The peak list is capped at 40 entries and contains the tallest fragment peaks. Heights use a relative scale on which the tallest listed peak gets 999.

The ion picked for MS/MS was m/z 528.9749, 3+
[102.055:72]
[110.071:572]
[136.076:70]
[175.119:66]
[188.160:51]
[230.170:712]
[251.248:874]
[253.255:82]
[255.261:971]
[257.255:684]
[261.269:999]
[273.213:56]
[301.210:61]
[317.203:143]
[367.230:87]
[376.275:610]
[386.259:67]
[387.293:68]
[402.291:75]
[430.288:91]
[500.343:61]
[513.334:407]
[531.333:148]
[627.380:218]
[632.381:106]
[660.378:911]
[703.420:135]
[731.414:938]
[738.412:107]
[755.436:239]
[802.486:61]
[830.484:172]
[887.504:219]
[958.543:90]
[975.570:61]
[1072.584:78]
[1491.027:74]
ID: [TMT6plex]-SITEAVGANHK[TMT6plex] 99%
Mods: a TMT 6/10/11-plex tag on the N-terminus and a TMT 6/10/11-plex tag on K11 | Elemental formula: C63[13C]8H119N17[15N]2O21 | Theoretical neutral mass: 1583.9037 Da | Mass error: -0.5 ppm | Intensity explained: 58% | Cleavages seen: 10 of 10 | Neutral mass: 1583.903 Da | Order not shown by the fragments: none
Fragment annotation: y1 (376.275); y2 (513.334); y3 (627.380); y5 (755.436); b1 (317.203); b2 (430.288); b3 (531.333); b4 (660.378); b5 (731.414); b6 (830.484); b7 (887.504); b8 (958.543); b9 (1072.584); y5-NH3 (738.412); a2 (402.291); a4 (632.381); a5 (703.420); a6 (802.486); immonium E (102.055); immonium H (110.071); whole tag (230.170)

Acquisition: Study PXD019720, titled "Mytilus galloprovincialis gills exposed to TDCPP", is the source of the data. Source organism: Mytilus galloprovincialis. Conditions of this sample: run type: fraction series; material: gills; mixed conditions: control, solvent control (acetone) and TDCPP 10 µg/L at 7 and 28 days; extract: high pH reversed-phase peptide fraction; fraction: fraction 7. The proteins underwent trypsin digestion. Spectra from LTQ Orbitrap Elite.